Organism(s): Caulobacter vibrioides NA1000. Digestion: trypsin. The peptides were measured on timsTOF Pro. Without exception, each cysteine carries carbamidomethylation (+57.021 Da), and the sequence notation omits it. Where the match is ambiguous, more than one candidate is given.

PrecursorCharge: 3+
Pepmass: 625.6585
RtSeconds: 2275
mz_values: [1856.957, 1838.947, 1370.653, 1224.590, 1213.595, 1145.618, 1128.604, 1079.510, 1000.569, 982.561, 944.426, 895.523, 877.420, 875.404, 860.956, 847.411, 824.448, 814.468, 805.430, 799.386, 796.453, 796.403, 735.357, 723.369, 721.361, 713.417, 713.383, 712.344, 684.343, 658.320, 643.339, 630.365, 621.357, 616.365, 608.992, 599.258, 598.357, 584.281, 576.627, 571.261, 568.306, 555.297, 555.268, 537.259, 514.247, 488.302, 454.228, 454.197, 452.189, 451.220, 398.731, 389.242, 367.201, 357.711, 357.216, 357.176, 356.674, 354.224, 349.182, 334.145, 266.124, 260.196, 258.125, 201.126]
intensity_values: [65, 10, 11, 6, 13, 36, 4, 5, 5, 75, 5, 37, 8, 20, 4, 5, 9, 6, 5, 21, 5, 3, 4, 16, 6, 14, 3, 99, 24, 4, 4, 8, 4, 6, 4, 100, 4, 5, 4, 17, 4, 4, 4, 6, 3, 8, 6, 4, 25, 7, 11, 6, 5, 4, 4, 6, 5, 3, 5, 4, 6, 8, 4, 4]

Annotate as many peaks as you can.
b5 599.258
b6 712.344
y9-H2O 982.561
y8-H2O 895.523
y10-H2O 1145.618
b4 452.189
a6 684.343
b14-H2O 2+ 799.386
b7 875.404
a5 571.261
y6 713.417
y7-H2O 2+ 398.731
b12-NH3 1370.653
y2 260.196
y4 488.302
internal-YSVT 451.220
y5 616.365
internal-QVE 357.176
y7 814.468
internal-PQVE 454.228
b2 266.124
y3 389.242
b8-H2O 944.426
y9 1000.569
y14 2+ 805.430
y7-H2O 796.453
b6 2+ 356.674
a7 847.411
b13-NH3 2+ 735.357
y15-NH3 2+ 860.956
y6 2+ 357.216
internal-VT 201.126
y5-H2O 598.357

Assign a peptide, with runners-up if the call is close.
1) HQADFIYSVTPQVELK (near certain, 99%)

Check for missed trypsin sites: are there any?
Missed sites: 0.

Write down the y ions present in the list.
y2, y3, y4, y5, y6, y7, y9 and y14.

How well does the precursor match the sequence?
By calculation the m/z is 625.6597, which means an error of -2.0 ppm.

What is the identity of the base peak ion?
It is b5 at m/z 599.258: the first 5 residues (HQADF), charge 1+.